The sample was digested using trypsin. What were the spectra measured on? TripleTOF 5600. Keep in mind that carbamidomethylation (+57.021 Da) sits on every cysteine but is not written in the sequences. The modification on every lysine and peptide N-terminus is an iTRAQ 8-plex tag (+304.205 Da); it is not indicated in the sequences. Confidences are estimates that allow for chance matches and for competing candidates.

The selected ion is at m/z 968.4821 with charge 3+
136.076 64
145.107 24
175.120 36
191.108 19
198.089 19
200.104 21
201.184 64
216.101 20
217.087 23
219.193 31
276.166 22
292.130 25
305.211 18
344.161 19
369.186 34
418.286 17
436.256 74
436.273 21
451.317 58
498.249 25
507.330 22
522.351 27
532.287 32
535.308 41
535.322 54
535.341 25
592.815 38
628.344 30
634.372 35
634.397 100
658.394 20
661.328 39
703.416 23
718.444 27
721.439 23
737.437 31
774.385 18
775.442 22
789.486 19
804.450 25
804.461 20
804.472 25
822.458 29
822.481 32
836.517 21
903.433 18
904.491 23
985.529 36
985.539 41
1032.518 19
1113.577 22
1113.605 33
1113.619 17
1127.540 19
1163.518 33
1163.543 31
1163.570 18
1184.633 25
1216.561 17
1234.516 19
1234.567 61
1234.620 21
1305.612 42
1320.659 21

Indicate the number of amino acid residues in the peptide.
A total of 25 residues.

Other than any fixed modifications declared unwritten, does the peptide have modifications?
No, there is none to report.

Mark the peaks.
y1 +R	175.120
y2 +T	276.166
y4 +QQ	532.287
y5 +E	661.328
y9	1163.543
y10 +A	1234.567
y11 +A	1305.612
b1 +M	436.256
b2 +V	535.322
b3 +V	634.397
b5 +ST	822.481
b6 +Y	985.529
b7 +Q	1113.605
b8 +A	1184.633
y10-H2O	1216.561
b4-H2O	703.416
b5-H2O	804.461
a2	507.330
internal ASG-H2O	198.089
internal AGA	200.104
internal ASG	216.101
immonium Y	136.076

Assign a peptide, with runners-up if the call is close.
MVVSTYQAASGAGAAAMEELEQQTR (very strong, 99%)

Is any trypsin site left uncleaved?
No, none.